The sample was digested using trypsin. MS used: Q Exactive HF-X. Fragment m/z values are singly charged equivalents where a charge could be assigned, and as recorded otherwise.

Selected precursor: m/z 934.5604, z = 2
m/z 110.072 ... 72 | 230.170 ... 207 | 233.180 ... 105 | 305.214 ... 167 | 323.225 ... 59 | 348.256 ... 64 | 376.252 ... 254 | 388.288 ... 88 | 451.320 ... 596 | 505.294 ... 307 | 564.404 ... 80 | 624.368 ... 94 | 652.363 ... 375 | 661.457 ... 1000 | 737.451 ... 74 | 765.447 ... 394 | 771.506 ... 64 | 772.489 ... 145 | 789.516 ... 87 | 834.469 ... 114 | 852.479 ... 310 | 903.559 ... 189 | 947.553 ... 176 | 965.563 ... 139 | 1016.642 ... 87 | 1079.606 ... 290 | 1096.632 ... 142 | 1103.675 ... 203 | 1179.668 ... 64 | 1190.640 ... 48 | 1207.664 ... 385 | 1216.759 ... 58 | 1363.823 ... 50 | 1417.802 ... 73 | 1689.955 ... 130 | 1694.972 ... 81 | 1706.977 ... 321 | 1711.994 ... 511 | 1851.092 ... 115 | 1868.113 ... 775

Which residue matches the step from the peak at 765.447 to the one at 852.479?
Here the gap is 87.032, a match for serine (S) with its residue mass of 87.032.

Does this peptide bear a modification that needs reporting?
Yes, specifically a TMTpro tag on the N-terminus and a TMTpro tag on K11.

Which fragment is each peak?
y_1 +K[TMTpro] 451.320
y_2 +L 564.404
y_3 +P 661.457
y_4 +Q 789.516
y_5 +N 903.559
y_6 +L 1016.642
y_7 +S 1103.675
y_8 +L 1216.759
y_9 +F 1363.823
b_1 +[TMTpro]-A 376.252
b_2 +E 505.294
b_3 +F 652.363
b_4 +L 765.447
b_5 +S 852.479
b_6 +L 965.563
b_7 +N 1079.606
b_8 +Q 1207.664
b_10 +PL 1417.802
y_4-H2O 771.506
y_4-NH3 772.489
b_5-H2O 834.469
b_6-H2O 947.553
b_8-NH3 1190.640
a_1 348.256
a_3 624.368
a_4 737.451
a_8 1179.668
precursor 1868.113
tag ion 305.214

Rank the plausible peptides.
[TMTpro]-AEFLSLNQPLK[TMTpro]
Certainty: almost certain, 99%
Could also be: -

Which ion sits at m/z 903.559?
That's y_5 at m/z 903.559, in other words the last 5 residues (NQPLK), charge 1+.

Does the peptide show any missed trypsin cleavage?
Missed cleavages: none.

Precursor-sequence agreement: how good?
From the calculated m/z, 934.5605, an error of -0.1 ppm follows.

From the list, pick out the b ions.
b1, b2, b3, b4, b5, b6, b7, b8 and b10.